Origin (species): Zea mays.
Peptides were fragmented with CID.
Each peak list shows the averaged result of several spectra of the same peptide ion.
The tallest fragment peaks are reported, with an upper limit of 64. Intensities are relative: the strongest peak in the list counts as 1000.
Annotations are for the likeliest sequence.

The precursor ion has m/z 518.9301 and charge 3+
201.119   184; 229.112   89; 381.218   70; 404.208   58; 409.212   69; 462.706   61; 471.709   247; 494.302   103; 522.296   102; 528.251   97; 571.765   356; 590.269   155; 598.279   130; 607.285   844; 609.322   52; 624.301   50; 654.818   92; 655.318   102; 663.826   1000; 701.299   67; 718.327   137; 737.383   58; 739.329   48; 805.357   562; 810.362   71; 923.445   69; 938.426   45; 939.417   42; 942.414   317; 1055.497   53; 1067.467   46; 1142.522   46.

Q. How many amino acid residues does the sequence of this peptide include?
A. 14 residues in total.

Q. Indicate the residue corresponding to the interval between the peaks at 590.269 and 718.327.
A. Observed 128.058, residue mass 128.059, matched to glutamine (Q).

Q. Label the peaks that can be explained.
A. y3 at 404.21, y5 at 590.27, y6 at 718.33, y7 at 805.36, y8 at 942.41, y8^2+ at 471.71, y9 at 1055.50, y9^2+ at 528.25, y10 at 1142.52, y10^2+ at 571.77, y11^2+ at 607.29, y12^2+ at 663.83, b2 at 229.11, y6-NH3 at 701.30, y8-H2O^2+ at 462.71, y11-H2O^2+ at 598.28, y12-H2O^2+ at 654.82, y12-NH3^2+ at 655.32, a2 at 201.12, int(ASLH) at 409.21

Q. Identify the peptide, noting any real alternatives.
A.
  DLLASLHSQGEQEK - confident

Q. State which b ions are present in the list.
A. b2.

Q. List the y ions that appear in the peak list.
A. y3, y5, y6, y7, y8, y9, y10, y11 and y12.

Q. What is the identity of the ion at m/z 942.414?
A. At m/z 942.414 the ion is y8, which denotes the last 8 residues (HSQGEQEK), charge 1+.

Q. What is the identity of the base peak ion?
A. m/z 663.826 is y12^2+: the last 12 residues (LASLHSQGEQEK), charge 2+.